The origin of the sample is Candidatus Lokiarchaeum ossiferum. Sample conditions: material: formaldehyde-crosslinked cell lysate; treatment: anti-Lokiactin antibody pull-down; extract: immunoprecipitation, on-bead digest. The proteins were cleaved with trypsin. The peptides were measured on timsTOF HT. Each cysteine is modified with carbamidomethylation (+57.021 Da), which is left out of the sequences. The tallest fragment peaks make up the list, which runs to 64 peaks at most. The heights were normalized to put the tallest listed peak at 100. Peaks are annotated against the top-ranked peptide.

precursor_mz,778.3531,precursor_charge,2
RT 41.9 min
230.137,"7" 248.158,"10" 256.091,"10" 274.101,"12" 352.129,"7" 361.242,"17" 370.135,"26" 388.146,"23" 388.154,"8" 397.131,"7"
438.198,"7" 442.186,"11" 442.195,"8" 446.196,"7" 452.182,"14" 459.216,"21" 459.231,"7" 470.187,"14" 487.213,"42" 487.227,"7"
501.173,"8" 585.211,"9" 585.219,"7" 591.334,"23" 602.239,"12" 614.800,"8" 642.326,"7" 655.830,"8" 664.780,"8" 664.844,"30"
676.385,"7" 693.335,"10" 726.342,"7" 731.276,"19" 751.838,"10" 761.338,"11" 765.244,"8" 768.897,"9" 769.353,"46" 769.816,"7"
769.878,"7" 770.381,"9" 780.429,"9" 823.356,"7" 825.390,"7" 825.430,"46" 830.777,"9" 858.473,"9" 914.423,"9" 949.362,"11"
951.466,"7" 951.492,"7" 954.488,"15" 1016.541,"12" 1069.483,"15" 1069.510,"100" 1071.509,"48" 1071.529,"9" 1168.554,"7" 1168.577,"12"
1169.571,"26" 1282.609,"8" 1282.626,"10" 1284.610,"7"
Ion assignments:
248.16: y2
361.24: y3
591.33: y5
825.43: y7
954.49: y8
1069.51: y9
1168.58: y10
1282.61: y11
274.10: b3
388.15: b4
487.21: b5
602.24: b6
731.28: b7
256.09: b3-18
370.14: b4-18
470.19: b5-17
585.21: b6-17
459.22: a5
769.35: precursor-18^2
Suggested sequence: DGTNVDESFTELTK, 99%
Modifications: none | Elemental formula: C65H102N16O28 | Theoretical neutral mass: 1554.7049 Da | Error: -8.5 ppm | Cleavages seen: 8 of 13 | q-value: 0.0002 | Organism: Candidatus Lokiarchaeum | Residues the ladder does not order: D1-T3, S8-F9, T10-E11, T13-K14